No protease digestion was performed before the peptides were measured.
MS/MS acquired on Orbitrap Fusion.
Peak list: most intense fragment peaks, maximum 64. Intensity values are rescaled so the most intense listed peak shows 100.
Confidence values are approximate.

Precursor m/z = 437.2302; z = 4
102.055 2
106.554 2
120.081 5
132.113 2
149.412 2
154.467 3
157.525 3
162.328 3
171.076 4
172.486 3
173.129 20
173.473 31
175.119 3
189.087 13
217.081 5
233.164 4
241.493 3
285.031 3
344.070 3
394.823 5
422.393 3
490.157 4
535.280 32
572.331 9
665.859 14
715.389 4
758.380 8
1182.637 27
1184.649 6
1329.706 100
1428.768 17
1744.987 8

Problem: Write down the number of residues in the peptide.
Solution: Peptide length = 14 residues.

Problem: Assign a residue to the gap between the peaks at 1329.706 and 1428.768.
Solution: Difference 99.062, in line with valine (V) (residue mass 99.068).

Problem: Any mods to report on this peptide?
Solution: Modifications to report: none.

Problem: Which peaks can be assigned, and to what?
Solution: 175.12 = y(1), 572.33 = y(4), 535.28 = y(8) 2+, 1182.64 = y(9), 1329.71 = y(10), 1428.77 = y(11), 217.08 = b(2), 189.09 = a(2), 102.06 = immonium E, 120.08 = immonium F

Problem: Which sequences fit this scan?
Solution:
- SETVFLPREDHLFR, confident

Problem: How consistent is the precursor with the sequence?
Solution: The theoretical value, m/z 437.2297, yields a relative error of +1.2 ppm.

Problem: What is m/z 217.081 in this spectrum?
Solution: The annotation at m/z 217.081 is b(2), which stands for the first 2 residues (SE), charge 1+.

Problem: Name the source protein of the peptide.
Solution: HLA class II histocompatibility antigen, DR alpha chain (HLA-DRA, P01903), residues 158 to 171.

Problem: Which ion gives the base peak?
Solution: m/z 1329.706 = y(10); the last 10 residues (FLPREDHLFR), charge 1+.